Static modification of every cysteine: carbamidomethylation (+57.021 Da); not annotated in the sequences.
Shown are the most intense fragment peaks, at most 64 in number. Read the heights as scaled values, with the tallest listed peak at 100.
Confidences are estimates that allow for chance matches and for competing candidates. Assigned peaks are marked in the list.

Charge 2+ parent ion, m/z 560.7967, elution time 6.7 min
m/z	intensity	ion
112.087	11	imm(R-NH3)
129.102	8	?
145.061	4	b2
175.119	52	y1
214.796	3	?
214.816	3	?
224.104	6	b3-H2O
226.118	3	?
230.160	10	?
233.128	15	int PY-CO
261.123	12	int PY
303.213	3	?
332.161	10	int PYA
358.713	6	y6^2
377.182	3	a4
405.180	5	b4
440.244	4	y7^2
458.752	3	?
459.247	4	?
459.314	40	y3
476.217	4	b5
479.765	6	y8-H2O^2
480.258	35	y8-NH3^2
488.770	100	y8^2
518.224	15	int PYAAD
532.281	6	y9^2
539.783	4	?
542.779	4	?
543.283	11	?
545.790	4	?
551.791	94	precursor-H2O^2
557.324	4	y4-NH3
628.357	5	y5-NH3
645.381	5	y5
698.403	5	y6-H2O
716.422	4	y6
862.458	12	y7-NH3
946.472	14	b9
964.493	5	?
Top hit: GSPYAADKRR
Certainty: confident
Also possible: none
Molecular formula: C47H77N17O15
Theoretical neutral mass: 1119.5785 Da
Error: +0.3 ppm
Bonds covered: 7 of 9
Neutral mass: 1119.579 Da
Order taken from the database: A6-D7, K8-R9

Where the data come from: Organism(s): Nasonia vitripennis. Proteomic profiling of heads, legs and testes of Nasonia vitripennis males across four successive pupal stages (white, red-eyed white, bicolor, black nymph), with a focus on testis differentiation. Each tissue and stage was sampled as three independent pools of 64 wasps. The protease here was trypsin. MS instrument: Q Exactive HF.